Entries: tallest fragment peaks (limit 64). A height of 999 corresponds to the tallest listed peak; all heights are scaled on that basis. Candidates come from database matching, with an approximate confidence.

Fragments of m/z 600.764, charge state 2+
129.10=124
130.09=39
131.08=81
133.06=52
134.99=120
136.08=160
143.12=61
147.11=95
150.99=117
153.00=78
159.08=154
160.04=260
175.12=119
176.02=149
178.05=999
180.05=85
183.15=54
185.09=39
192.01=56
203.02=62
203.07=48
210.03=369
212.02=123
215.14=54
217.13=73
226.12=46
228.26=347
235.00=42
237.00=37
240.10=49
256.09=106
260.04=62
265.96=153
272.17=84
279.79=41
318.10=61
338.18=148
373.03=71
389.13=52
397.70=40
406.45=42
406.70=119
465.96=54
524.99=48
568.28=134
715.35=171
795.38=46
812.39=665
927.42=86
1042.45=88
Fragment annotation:
m/z 131.08: a2
m/z 136.08: imm(Y)
m/z 159.08: b2
m/z 175.12: y1
m/z 256.09: b3-H2O
m/z 318.10: int(SDD)
m/z 338.18: y2
m/z 389.13: b4
m/z 397.70: y6-H2O²⁺
m/z 406.70: y6²⁺
m/z 568.28: y4
m/z 715.35: y5
m/z 795.38: y6-NH3
m/z 812.39: y6
m/z 927.42: y7
m/z 1042.45: y8
Possible identities:
- ASDDPFTEYR (near certain)
Molecular formula: C52H73N13O20
Theoretical neutral mass: 1199.5095 Da
Explained intensity: 35%
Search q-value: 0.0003

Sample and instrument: The biological material was derived from Temnothorax nylanderi. The study asks how the cestode Anomotaenia brevis changes its ant intermediate host Temnothorax nylanderi, which lives longer and changes behaviour and colour when infected. Haemolymph proteomes of infected ants and uninfected ants were compared to find parasite-secreted proteins and shifts in host proteins. Proteins were proteolysed with trypsin. Tandem mass spectra were obtained on Q Exactive HF by means of HCD fragmentation.